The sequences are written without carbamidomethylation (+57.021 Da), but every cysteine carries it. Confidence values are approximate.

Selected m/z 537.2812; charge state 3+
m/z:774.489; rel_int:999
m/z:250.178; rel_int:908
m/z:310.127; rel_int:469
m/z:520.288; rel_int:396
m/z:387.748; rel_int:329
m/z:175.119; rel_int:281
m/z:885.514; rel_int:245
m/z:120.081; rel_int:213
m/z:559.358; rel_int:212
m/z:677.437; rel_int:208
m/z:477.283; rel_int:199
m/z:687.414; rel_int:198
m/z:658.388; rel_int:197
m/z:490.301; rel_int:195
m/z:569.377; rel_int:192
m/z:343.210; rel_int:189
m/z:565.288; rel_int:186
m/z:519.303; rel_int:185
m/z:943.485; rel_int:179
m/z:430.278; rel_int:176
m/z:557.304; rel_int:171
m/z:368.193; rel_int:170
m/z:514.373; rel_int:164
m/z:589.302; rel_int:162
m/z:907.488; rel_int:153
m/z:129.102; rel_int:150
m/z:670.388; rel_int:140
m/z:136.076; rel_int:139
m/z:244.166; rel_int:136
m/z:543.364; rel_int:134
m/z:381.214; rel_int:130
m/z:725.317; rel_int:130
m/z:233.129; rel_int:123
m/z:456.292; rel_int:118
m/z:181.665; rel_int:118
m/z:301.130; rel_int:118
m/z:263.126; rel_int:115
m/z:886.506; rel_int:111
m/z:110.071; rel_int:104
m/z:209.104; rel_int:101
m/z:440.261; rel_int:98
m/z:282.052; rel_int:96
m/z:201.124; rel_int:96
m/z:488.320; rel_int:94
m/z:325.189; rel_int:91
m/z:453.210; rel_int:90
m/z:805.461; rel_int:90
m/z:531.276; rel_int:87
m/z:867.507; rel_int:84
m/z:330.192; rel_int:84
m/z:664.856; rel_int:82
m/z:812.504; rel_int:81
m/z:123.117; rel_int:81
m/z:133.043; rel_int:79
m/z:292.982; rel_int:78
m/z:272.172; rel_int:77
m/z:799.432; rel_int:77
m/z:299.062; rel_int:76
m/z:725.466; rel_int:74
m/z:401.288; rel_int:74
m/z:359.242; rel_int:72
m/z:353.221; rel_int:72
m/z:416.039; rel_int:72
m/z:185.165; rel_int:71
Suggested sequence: HAVWACPTQALSIR
Chance of being right: 0.99
Molecular formula: C71H112N22O19S
Share of listed intensity explained: 19%
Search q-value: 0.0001
From protein: Ferredoxin Fdx (fdx, P71820)
Position in protein: 51-64
Organism: Mycobacterium tuberculosis
Order not fixed by the main ion series: H1-A2, V3-A5, P7-T8, L11-I13
Peaks accounted for: immonium H (110.07), immonium C(cam) (133.04), y1 (175.12), b2 (209.10), b8-H2O++ (453.21), y4 (488.32), precursor-H2O+++ (531.28), y5 (559.36), b5 (565.29), y6-NH3 (670.39), y6 (687.41), b6 (725.32), y8-H2O (867.51), y8 (885.51)
Another precursor seems to contribute: SREALIESGVLIPAR (3+, m/z 537.65): y3 (343.21), y4 (456.29), b5 (557.30), y5 (569.38), y7 (725.47), b7 (799.43), y8 (812.50), b9 (943.49)

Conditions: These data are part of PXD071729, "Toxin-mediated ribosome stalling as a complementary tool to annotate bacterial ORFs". organism=Mycobacterium tuberculosis H37Rv. Protease used: trypsin. The data come from Orbitrap Eclipse.